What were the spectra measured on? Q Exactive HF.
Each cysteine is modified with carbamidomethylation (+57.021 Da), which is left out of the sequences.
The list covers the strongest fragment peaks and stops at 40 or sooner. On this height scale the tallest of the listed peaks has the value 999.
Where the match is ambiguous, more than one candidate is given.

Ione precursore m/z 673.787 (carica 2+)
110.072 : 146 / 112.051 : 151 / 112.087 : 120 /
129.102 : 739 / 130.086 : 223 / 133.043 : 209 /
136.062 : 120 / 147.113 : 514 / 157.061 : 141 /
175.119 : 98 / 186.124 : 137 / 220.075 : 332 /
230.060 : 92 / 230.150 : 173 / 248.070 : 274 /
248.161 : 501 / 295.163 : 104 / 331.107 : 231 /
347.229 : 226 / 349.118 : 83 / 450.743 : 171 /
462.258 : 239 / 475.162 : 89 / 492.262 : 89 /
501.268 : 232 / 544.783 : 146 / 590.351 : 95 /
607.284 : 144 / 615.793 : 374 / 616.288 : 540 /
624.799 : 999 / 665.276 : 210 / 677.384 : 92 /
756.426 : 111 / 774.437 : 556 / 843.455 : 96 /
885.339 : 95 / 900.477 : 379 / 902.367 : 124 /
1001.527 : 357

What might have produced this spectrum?
CSTGS(+79.97)PSKDVTK (99%)

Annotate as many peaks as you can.
147.11 y1
248.16 y2
347.23 y3
462.26 y4
590.35 y5
677.38 y6
774.44 y7
248.07 b2
349.12 b3
129.10 y1-H2O
130.09 y1-NH3
230.15 y2-H2O
756.43 y7-H2O
843.46 y8-H3PO4
900.48 y9-H3PO4
450.74 y9-H3PO4++
1001.53 y10-H3PO4
501.27 y10-H3PO4++
544.78 y11-H3PO4++
230.06 b2-H2O
331.11 b3-H2O
475.16 b5-H3PO4
902.37 b9-H3PO4
133.04 a1
220.08 a2
624.80 parent-H3PO4++
665.28 parent-NH3++

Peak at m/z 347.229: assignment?
The ion at m/z 347.229 is y3, corresponding to the last 3 residues (VTK), charge 1+.

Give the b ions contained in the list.
b2 and b3.

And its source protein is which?
Centrosomal protein of 170 kDa (CEP170, Q5SW79), residues 967 to 978.